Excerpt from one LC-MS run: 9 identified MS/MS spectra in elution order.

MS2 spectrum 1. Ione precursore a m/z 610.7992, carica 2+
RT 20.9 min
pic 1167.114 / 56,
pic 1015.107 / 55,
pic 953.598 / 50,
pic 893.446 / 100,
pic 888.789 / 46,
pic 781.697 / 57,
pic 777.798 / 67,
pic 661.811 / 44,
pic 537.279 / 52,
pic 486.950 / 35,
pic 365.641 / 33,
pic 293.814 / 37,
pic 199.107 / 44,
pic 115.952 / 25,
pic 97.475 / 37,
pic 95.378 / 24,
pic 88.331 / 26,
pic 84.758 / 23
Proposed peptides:
1) TPEEQVAYQR (90%)
Peak assignments:
893.446 y7
537.279 y4
199.107 b2

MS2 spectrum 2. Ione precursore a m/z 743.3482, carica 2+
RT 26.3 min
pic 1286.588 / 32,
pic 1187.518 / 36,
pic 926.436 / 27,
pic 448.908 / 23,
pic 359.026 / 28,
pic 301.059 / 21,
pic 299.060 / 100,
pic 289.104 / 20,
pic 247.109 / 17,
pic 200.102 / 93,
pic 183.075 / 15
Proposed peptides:
1) AQVM[+15.9949]NDESSYVVK (90%)
Peak assignments:
200.102 b2
1187.518 y10
1286.588 y11
926.436 y8
247.109 internal VM[+15.9949]
183.075 b2-NH3

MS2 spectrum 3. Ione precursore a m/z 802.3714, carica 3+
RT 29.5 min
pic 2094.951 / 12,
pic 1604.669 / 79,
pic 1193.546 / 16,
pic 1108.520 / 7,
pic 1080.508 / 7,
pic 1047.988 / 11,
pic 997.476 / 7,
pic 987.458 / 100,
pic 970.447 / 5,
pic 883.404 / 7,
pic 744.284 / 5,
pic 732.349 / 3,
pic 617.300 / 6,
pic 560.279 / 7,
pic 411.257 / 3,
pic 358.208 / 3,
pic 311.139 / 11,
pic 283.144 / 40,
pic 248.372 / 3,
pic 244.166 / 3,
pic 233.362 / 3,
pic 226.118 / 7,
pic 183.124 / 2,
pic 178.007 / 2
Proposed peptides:
1) FYTGGNARPDNPQPGTC[+57.0215]VDNPK (90%)
Peak assignments:
987.458 y9
283.144 a2
1193.546 b11
2094.951 y20
311.139 b2
1047.988 y20^2+
997.476 y19^2+
226.118 internal PQ
244.166 y2
358.208 y3

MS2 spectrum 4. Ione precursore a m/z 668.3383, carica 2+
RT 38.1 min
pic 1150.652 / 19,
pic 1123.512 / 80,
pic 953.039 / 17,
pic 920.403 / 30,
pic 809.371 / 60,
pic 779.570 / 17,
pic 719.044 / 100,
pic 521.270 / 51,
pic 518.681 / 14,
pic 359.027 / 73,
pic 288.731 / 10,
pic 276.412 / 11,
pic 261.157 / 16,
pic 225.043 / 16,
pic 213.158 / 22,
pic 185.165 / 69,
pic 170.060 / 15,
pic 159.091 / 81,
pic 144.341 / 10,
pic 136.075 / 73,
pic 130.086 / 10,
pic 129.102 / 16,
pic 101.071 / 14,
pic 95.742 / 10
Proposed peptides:
1) IVWQSSNPYNK (90%)
Peak assignments:
159.091 imm. W
1123.512 y9
136.075 imm. Y
185.165 a2
809.371 y7
521.270 y4
920.403 y8-NH3
213.158 b2
261.157 y2
129.102 y1-H2O
101.071 imm. Q
130.086 y1-NH3

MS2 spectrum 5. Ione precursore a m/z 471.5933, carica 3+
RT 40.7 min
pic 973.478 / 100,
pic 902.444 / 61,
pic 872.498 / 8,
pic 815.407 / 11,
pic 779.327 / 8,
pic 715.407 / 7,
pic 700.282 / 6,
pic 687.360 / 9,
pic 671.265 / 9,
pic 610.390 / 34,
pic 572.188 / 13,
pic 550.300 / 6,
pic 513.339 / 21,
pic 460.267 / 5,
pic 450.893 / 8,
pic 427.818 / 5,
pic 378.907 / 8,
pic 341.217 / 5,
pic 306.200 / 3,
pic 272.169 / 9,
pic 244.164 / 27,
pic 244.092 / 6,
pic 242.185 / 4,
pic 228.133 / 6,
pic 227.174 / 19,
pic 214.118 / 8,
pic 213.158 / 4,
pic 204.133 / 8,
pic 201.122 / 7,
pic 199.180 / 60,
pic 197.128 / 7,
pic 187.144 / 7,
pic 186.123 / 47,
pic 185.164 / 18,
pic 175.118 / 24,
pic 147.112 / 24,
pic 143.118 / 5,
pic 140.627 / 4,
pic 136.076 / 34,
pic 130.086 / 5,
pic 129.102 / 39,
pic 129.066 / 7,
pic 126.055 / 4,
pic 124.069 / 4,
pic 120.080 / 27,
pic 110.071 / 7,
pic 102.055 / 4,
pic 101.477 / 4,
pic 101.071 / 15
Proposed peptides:
1) IINVASGAHEFVR (99%)
Peak assignments:
973.478 y9
902.444 y8
199.180 a2
186.123 internal NV-CO
120.080 imm. F
175.118 y1
227.174 b2
101.071 internal GA-CO
815.407 y7
687.360 y5
214.118 internal NV
129.066 internal GA
110.071 imm. H
228.133 internal IN
550.300 y4
341.217 b3
102.055 imm. E

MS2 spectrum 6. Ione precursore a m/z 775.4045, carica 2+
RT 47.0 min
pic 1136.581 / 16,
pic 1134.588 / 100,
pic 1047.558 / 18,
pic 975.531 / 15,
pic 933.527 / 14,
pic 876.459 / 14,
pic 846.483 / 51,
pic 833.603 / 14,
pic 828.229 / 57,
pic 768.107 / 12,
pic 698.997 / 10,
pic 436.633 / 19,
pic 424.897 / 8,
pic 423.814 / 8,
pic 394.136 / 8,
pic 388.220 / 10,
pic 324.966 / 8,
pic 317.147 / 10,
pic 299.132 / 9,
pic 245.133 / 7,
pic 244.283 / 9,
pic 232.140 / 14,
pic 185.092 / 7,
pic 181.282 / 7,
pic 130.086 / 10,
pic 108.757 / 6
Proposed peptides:
1) TTNVSNSPIQYIGR (90%)
Peak assignments:
1134.588 y10
846.483 y7
1047.558 y9
232.140 y2
933.527 y8
317.147 b3
299.132 b3-H2O
185.092 b2-H2O

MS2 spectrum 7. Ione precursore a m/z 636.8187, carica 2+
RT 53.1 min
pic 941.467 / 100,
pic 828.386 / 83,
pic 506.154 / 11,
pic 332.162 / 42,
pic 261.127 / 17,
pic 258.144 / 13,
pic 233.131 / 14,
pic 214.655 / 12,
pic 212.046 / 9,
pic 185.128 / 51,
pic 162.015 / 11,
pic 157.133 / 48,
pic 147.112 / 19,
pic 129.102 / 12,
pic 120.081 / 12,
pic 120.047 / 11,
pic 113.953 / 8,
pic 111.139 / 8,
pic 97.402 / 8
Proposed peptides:
1) ALM[+15.9949]IFNYEQK (90%)
Peak assignments:
941.467 y7
828.386 y6
185.128 b2
157.133 a2
332.162 b3
147.112 y1
261.127 internal LM[+15.9949]
233.131 internal LM[+15.9949]-CO
258.144 y2-NH3
120.081 imm. F
129.102 y1-H2O

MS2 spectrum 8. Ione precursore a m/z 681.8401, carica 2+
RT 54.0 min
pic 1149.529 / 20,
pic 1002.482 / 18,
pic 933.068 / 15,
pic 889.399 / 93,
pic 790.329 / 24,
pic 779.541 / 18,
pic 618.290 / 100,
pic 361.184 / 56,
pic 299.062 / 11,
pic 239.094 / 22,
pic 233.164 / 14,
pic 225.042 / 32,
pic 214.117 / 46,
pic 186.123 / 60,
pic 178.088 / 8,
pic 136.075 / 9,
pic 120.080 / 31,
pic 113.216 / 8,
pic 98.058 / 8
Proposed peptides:
1) NVFIVGDPDC[+57.0215]VK (90%)
Peak assignments:
618.290 y5
889.399 y8
186.123 a2
361.184 b3
214.117 b2
120.080 imm. F
790.329 y7
1002.482 y9

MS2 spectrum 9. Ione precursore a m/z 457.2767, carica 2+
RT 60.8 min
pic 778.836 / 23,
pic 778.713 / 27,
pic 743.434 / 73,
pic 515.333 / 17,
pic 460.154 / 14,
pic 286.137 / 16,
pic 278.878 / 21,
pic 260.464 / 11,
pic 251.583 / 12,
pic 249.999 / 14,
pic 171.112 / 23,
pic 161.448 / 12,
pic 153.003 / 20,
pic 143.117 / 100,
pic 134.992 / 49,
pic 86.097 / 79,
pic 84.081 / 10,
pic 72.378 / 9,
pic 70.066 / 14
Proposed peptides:
1) GLDINLLR (85%)
Peak assignments:
143.117 a2
86.097 imm. L/I
743.434 y6
171.112 b2
515.333 y4
286.137 b3

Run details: The biological source of the sample is Paramecium tetraurelia. The protease here was trypsin. The instrument was timsTOF Pro 2.